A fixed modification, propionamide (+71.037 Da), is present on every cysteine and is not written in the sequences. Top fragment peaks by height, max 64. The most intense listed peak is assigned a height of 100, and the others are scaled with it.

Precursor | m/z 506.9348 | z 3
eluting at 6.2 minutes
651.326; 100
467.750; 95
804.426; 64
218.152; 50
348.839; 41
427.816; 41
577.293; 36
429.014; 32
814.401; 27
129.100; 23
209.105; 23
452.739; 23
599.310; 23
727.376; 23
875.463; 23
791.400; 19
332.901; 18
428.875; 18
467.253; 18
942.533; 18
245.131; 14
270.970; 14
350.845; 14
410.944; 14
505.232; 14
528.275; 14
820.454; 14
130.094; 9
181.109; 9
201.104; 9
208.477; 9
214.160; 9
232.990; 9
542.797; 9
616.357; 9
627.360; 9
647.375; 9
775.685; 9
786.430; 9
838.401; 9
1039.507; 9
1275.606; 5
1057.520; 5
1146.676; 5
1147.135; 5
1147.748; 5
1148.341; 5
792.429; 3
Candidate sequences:
* ERIEAQSKPFDAK, high
Mods: none; Formula: C66H107N19O22; Calculated mass: 1517.7838 Da; Precursor error: -0.8 ppm; Backbone bonds with an ion: 6 of 12; Observed mass: 1517.783 Da; Order taken from the database: E1-E4, P9-D11, A12-K13
Annotated peaks: {"218.15": "y2 +AK", "577.29": "y5 +PFD", "792.43": "y7 +SK", "528.28": "b4", "599.31": "b5 +A", "727.38": "b6 +Q", "814.40": "b7 +S", "651.33": "b11++"}

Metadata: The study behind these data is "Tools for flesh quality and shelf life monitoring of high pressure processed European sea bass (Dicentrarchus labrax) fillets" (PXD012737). The sample originates from Dicentrarchus labrax. The sample: run type: pooled QC. The digest was prepared with trypsin. Source instrument: TripleTOF 5600.